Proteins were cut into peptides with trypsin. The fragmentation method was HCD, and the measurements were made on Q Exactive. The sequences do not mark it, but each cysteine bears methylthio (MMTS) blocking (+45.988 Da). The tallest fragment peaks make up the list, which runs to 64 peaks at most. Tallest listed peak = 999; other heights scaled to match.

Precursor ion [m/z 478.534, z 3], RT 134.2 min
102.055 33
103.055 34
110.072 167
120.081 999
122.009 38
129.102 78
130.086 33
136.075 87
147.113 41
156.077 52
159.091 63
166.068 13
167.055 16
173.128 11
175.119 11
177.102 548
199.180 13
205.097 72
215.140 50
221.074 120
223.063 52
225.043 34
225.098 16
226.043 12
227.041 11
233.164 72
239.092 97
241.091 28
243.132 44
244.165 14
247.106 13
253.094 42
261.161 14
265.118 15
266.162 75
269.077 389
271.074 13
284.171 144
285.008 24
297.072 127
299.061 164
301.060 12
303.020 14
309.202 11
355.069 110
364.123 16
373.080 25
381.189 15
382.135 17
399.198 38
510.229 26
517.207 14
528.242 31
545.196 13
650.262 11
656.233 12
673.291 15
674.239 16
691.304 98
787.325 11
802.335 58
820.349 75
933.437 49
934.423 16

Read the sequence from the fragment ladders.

A precursor at m/z 478.534 with charge 3+ means a neutral mass of 1432.580 Da.

Starting from water plus a proton (19.018), the y series reads from the C-terminus:
y1 147.113: +128.095 = K
y2 284.171: +137.058 = H
y3 399.198: +115.027 = D
y4 528.242: +129.044 = E
y5 691.304: +163.062 = Y
y6 820.349: +129.045 = E
y7 933.437: +113.088 = L/I
From the last y ion up to MH+: 500.15 = a gap of unknown composition

That gives {500.15}LEYEDHK; these steps do not settle the rest. Read L as L or I.

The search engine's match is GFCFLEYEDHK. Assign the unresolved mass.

500.15: GFC(+45.99)F, 500.155 by calculation
Calculated mass 1432.579 Da; observed 1432.580 Da.

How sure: 0.99
Peak assignments: y1+ at 147.113, y2+ at 284.171, y3+ at 399.198, y4+ at 528.242, y5+ at 691.304, y6+ at 820.349, y7+ at 933.437, b2+ at 205.097, y1-H2O+ at 129.102, y1-NH3+ at 130.086, y2-H2O+ at 266.162, y3-H2O+ at 381.189, y4-H2O+ at 510.229, y5-H2O+ at 673.291, y6-H2O+ at 802.335, a2+ at 177.102, internal LE-CO at 215.140, internal DH-CO at 225.098, internal FL-CO at 233.164, internal LE at 243.132, internal DH at 253.094, internal FL at 261.161, internal FC-CO at 269.077, internal FC at 297.072, internal EDH-H2O at 364.123, internal EDH at 382.135, internal YEDH at 545.196, immonium E at 102.055, immonium H at 110.072, immonium F at 120.081, immonium Y at 136.075